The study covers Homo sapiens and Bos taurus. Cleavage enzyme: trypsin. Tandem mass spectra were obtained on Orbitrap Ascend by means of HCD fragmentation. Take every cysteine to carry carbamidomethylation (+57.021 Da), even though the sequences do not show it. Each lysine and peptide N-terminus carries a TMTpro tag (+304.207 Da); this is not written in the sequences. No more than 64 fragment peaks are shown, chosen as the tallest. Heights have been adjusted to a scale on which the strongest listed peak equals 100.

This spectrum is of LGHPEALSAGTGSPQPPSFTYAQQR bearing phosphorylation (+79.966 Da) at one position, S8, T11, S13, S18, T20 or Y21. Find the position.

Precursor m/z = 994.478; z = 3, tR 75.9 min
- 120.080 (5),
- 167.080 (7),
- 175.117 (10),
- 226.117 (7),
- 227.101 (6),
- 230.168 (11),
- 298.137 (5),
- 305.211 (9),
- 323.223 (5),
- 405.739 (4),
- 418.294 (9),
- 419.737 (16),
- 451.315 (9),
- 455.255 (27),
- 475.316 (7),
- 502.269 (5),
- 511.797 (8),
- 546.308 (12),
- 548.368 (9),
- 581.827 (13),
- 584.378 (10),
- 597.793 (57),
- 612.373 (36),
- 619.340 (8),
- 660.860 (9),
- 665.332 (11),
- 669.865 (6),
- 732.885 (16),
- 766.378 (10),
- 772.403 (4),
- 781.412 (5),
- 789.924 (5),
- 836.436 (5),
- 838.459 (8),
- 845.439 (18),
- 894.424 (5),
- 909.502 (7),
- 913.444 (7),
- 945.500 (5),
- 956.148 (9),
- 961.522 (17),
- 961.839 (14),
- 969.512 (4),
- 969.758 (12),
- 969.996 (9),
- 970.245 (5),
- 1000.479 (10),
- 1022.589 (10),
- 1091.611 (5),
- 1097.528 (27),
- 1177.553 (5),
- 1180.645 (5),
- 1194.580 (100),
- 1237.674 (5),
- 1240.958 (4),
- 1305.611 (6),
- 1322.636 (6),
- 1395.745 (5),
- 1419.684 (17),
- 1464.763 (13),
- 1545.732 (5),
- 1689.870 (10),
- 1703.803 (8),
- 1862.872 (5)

b11++ at 669.865 and b12 at 1395.745 can be explained by S13 but not by T11. Looking at b10++ at 619.340, b11++ at 669.865 and b10 at 1237.674, the match is with S13, not with S8. Agreement with y10++ at 597.793, y9 at 1097.528 and y10 at 1194.580 is found for S13 but not for S18. The location is S13: LGHPEALSAGTGS(+79.97)PQPPSFTYAQQR.

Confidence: confident, 98%
Interpreted peaks: 175.117: y1 | 502.269: y4 | 665.332: y5 | 766.378: y6 | 913.444: y7 | 1000.479: y8 | 1097.528: y9 | 1194.580: y10 | 597.793: y10++ | 1322.636: y11 | 1419.684: y12 | 418.294: b1 | 475.316: b2 | 612.373: b3 | 838.459: b5 | 419.737: b5++ | 909.502: b6 | 455.255: b6++ | 1022.589: b7 | 511.797: b7++ | 1180.645: b9 | 1237.674: b10 | 619.340: b10++ | 669.865: b11++ | 1395.745: b12 | 894.424: b15++ | 1177.553: y10-NH3 | 1305.611: y11-NH3 | 1545.732: y14-H3PO4 | 1703.803: y16-H3PO4 | 1091.611: b8-H2O | 546.308: b8-H2O++ | 581.827: b9-H2O++ | 660.860: b11-H2O++ | 1464.763: b13-H3PO4 | 732.885: b13-H3PO4++ | 781.412: b14-H3PO4++ | 1689.870: b15-H3PO4 | 845.439: b15-H3PO4++ | 584.378: a3 | 226.117: internal PQ | 227.101: internal PE | 298.137: internal PEA | 120.080: imm F | 305.211: cleaved tag